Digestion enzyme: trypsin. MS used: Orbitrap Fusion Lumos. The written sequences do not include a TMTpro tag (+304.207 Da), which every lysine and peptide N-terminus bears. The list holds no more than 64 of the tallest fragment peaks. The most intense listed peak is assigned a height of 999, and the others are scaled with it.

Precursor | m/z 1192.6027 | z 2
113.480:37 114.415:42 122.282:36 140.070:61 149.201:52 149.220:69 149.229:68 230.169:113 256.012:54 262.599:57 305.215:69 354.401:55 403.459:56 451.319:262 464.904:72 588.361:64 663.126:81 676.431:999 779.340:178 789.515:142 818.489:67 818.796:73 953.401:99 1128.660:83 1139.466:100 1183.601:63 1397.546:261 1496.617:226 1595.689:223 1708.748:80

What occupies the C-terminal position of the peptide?
Residue: lysine (K).

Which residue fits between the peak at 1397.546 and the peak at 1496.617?
The gap comes to 99.071. The residue that fits is valine (V), residue mass 99.068.

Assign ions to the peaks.
305.215 -> tag ion | 451.319 -> y(1) | 676.431 -> y(3) | 779.340 -> b(4) | 789.515 -> y(4) | 953.401 -> b(6) | 1139.466 -> b(8) | 1183.601 -> precursor-H2O^2+ | 1397.546 -> b(10) | 1496.617 -> b(11) | 1595.689 -> b(12)

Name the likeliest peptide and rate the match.
DEDDSSGEEEVVIPQK
Conf.: 0.99

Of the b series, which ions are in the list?
b4, b6, b8, b10, b11 and b12.

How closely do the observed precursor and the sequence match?
The calculated m/z comes out at 1192.6017, for an error of +0.9 ppm.

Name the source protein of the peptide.
Nucleolin (Ncl, P09405), residues 36 to 51.